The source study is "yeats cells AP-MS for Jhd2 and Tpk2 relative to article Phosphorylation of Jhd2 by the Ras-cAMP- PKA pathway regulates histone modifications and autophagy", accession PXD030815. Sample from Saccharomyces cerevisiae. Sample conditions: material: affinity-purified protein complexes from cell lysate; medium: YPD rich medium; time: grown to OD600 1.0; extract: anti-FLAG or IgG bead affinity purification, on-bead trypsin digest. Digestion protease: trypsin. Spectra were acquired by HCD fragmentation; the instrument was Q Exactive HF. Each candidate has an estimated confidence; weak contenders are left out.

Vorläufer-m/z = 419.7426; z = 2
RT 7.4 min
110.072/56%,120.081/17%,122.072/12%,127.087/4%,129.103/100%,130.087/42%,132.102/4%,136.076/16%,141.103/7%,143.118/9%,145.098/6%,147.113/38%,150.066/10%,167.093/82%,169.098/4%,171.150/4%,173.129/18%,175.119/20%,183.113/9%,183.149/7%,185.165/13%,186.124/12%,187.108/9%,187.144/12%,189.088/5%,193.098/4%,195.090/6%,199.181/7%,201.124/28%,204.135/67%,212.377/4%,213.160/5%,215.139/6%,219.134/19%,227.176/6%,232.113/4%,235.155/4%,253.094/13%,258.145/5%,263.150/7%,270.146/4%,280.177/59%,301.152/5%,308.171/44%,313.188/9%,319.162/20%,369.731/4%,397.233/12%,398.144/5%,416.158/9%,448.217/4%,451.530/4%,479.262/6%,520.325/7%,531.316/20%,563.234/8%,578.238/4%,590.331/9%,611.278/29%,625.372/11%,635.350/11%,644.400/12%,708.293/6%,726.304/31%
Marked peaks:
y1 +K	147.113
y2 +G	204.135
y3 +D	319.162
y5 +IV	531.316
y6 +I	644.400
b2 +H[Carbamidomethyl]I	308.171
b4 +IV	520.325
b5 +D	635.350
y1-H2O	129.103
y1-NH3	130.087
y2-H2O	186.124
y2-NH3	187.108
y3-H2O	301.152
a1	167.093
a2	280.177
int. IV-CO	185.165
int. II-CO	199.181
int. IV	213.160
int. II	227.176
Imm-H	110.072
Best match: H[Carbamidomethyl]IIVDGK
Match confidence: 0.60
Also possible: [Carbamidomethyl]-HIIVDGK [0.30]
From protein: Glyceraldehyde-3-phosphate dehydrogenase 3 (TDH3, P00359) | Species: Saccharomyces cerevisiae | Measured neutral mass: 837.471 Da